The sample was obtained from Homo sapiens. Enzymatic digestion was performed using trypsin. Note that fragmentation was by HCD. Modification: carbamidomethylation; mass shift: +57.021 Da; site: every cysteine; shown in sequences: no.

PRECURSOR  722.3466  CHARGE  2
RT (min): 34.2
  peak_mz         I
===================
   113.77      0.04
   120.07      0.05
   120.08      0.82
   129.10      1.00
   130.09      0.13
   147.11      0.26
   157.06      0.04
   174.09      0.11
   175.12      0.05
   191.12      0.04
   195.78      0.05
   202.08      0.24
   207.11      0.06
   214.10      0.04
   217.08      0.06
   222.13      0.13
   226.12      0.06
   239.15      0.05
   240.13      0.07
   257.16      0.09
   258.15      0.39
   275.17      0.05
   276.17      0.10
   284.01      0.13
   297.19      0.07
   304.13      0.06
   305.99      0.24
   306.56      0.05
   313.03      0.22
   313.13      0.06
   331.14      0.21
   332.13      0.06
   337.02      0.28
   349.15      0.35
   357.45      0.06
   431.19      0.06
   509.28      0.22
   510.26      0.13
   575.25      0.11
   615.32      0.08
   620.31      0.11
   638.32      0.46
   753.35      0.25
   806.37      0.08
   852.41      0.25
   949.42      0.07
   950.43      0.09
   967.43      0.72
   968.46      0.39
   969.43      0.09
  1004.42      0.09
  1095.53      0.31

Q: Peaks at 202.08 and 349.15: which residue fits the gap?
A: The match is phenylalanine (F): gap 147.07, residue mass 147.07.

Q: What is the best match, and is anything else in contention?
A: NSFKDVDQ[Deamidated]SFQK
Probability: 0.99

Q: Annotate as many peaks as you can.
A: 120.08 immonium F, 129.10 y1-18, 130.09 y1-17, 147.11 y1, 174.09 a2, 202.08 b2, 217.08 int. Q[Deamidated]S, 257.16 y2-18, 258.15 y2-17, 275.17 y2, 331.14 b3-18, 332.13 b3-17, 349.15 b3, 509.28 y4, 575.25 b5-17, 620.31 y5-18, 638.32 y5, 753.35 y6, 806.37 b7, 852.41 y7, 949.42 y8-18, 950.43 y8-17, 967.43 y8, 1095.53 y9

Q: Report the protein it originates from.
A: Guanylate-binding protein 5 (GBP5, Q96PP8), residues 369 to 380.

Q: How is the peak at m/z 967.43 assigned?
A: The ion observed at m/z 967.43 is y8. It represents the last 8 residues (DVDQSFQK), charge 1+.